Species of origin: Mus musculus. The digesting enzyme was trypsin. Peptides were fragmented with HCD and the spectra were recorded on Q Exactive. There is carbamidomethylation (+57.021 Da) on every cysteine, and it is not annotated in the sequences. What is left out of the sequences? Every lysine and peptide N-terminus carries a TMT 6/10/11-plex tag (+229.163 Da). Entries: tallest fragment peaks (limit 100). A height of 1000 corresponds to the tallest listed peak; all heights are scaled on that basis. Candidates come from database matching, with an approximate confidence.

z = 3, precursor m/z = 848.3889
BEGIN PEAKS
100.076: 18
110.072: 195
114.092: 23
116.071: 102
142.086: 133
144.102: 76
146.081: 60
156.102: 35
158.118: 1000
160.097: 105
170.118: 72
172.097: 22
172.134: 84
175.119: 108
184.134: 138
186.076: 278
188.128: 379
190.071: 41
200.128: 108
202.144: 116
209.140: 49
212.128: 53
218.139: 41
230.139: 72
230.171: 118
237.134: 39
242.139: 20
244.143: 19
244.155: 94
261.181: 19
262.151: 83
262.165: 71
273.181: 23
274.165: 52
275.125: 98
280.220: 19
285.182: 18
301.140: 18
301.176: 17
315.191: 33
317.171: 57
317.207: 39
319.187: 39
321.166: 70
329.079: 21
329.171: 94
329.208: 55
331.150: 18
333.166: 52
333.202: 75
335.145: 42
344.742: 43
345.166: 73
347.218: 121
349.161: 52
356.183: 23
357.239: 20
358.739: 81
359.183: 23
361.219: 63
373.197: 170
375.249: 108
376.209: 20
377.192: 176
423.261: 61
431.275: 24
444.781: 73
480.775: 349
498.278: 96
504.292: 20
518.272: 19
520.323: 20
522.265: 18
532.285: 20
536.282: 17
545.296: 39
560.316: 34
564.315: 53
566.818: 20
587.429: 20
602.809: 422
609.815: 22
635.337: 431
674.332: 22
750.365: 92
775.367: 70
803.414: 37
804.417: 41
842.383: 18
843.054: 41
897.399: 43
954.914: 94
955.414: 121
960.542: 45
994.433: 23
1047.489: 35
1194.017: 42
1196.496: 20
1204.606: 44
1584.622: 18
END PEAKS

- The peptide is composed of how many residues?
  It has 17 residues.

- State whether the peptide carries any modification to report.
  Yes, it bears methylation on E7.

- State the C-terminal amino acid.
  Arginine (R)

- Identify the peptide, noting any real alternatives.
  KEEDEDE[Methyl]SDEDDHHVSR
Confidence in the match: 90%

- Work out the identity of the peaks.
  175.12 [y1] | 262.15 [y2] | 361.22 [y3] | 498.28 [y4] | 635.34 [y5] | 750.37 [y6] | 994.43 [y8] | 1196.50 [y10] | 587.43 [b1] | 358.74 [b2^2] | 423.26 [b3^2] | 960.54 [b4] | 480.78 [b4^2] | 545.30 [b5^2] | 1204.61 [b6] | 602.81 [b6^2] | 674.33 [b7^2] | 775.37 [b9^2] | 897.40 [b11^2] | 954.91 [b12^2] | 244.14 [y2-18] | 842.38 [p-18^3] | 110.07 [imm. H] | 230.17 [tag ion] | 955.41 [b12^2 iso1]

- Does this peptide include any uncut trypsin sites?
  Missed sites: 1, after K1.